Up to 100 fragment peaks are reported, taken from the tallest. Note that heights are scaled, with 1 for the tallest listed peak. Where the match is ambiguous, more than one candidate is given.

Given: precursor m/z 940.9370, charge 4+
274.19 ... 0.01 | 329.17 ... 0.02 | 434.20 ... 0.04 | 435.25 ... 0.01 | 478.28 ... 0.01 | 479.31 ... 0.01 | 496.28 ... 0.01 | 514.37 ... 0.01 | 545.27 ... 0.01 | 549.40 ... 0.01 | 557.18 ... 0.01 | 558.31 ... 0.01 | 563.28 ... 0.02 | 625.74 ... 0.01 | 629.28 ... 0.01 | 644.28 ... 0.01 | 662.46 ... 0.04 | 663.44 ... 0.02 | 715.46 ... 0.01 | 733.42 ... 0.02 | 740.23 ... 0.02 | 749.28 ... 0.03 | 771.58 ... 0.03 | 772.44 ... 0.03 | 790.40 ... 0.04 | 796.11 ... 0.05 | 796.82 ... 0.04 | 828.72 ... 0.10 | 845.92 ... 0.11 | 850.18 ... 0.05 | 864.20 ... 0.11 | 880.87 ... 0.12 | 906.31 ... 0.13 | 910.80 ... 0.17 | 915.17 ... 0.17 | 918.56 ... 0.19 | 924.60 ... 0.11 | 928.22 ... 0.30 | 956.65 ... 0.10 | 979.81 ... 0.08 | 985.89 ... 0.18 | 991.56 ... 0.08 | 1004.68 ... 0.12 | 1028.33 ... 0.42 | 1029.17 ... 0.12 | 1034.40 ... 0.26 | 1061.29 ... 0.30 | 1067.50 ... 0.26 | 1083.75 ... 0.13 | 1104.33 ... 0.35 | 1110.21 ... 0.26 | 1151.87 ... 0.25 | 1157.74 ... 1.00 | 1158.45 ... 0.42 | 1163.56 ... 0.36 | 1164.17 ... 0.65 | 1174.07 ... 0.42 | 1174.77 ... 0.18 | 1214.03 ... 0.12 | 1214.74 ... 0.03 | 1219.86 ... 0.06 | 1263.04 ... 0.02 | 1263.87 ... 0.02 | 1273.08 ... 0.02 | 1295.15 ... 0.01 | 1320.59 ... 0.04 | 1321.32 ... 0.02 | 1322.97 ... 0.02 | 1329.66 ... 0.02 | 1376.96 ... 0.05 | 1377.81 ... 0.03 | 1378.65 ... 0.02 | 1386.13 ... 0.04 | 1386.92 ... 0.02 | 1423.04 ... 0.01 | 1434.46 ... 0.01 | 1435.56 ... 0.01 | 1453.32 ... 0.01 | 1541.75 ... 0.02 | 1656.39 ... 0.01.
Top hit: EILGTAQSVGC(cam)NVDGRH(cam)PHDIIDDINSGAVEC(cam)PAS (unlikely, 10%); alternatively EILGTAQSVGC(cam)NVDGRHPH(cam)DIIDDINSGAVEC(cam)PAS (unlikely, 10%); alternatively EILGTAQSVGC(cam)NVD(cam)GRHPHDIIDDINSGAVEC(cam)PAS (unlikely, 5%); alternatively EILGTAQSVGC(cam)NVDGRHPHD(cam)IIDDINSGAVEC(cam)PAS (unlikely, 5%)
Positional isomers that this scan does not fully resolve.
Neutral mass: 3759.719 Da
Fragment ions (best match): 434.20 (y4), 435.25 (y4 isotope), 662.46 (y6), 663.44 (y6 isotope), 790.40 (y8), 956.65 (b10), 991.56 (y10), 1104.33 (y11), 1110.21 (b31+++), 1157.74 (b21++), 1163.56 (b32+++), 1214.03 (b22++), 1329.66 (b13), 1386.13 (b25++)

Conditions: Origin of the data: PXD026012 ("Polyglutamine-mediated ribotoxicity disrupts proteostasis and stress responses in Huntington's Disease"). Species in the dataset: Homo sapiens and Mus musculus. The sample: method: CID, ion trap MS/MS peak list (MaxQuant). Enzymatic digestion was performed using trypsin. The fragment scans are low resolution (about ±0.5 m/z).